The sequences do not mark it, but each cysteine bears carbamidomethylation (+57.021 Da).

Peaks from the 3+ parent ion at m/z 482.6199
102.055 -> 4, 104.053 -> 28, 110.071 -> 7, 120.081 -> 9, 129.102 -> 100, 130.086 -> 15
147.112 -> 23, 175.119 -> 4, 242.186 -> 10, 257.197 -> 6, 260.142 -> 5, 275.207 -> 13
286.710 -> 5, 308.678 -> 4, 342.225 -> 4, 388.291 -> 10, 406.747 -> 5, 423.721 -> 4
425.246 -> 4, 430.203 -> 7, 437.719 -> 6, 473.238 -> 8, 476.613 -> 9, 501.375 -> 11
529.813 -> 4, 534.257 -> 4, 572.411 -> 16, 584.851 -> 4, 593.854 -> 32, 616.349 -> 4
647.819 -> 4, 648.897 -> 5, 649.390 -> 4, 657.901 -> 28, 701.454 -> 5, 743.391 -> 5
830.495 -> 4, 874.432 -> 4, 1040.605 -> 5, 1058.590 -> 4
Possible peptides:
1. MKKLDEEALLKK (very high)
Modifications: none
Precursor mass error: +3.8 ppm
Explained intensity: 87%
Cleavages seen: 9 of 11
Source protein: U4/U6.U5 tri-snRNP-associated protein 1 (SART1, O43290)
Location: 747-758
Precursor neutral mass: 1444.838 Da
Residues whose order the peaks leave open: K3-D5
Fragment annotation: E immonium (102.055), M immonium (104.053), y1-H2O (129.102), y1-NH3 (130.086), y1 (147.112), int KL (242.186), y2-H2O (257.197), b2 (260.142), y2 (275.207), y5++ (286.710), b5++ (308.678), y6-H2O++ (342.225), y3 (388.291), y7-H2O++ (406.747), b7++ (437.719), b8++ (473.238), p-H2O+++ (476.613), y4 (501.375), y5 (572.411), y10-H2O++ (584.851), y10++ (593.854), b5 (616.349), y11-H2O++ (648.897), y11-NH3++ (649.390), y11++ (657.901), y6 (701.454), y7 (830.495), b7 (874.432), y9-H2O (1040.605)

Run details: Taxonomy: Homo sapiens. Conditions of this sample: strain: HEK293T; material: cells. Digestion protease: trypsin. Method used for fragmentation: HCD.